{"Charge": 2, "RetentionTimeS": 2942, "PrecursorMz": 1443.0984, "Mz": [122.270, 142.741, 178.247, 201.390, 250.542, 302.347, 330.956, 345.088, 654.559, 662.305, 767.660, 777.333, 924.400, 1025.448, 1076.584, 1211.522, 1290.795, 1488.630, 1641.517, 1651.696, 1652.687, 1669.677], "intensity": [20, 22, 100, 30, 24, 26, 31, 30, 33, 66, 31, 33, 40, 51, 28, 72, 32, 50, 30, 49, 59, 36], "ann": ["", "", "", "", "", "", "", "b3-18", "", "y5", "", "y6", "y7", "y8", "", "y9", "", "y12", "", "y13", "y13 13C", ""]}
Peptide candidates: {"DC[Carbamidomethyl]SVEASGGSNGLYGGYWTFDNC[Carbamidomethyl]NVR": "90%"}
Calculated monoisotopic mass: 2884.1817 Da | Precursor mass error: +0.2 ppm | Share of listed intensity explained: 50% | Cleavages seen: 7 of 25 | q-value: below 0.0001 | Observed mass: 2884.182 Da

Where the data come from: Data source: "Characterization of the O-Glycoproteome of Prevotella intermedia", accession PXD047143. Organism(s): Prevotella intermedia ATCC 25611 = DSM 20706. Sample details: strain: ATCC 25611. Peptides were produced with trypsin as the protease. The instrument in this experiment was Orbitrap Fusion Lumos.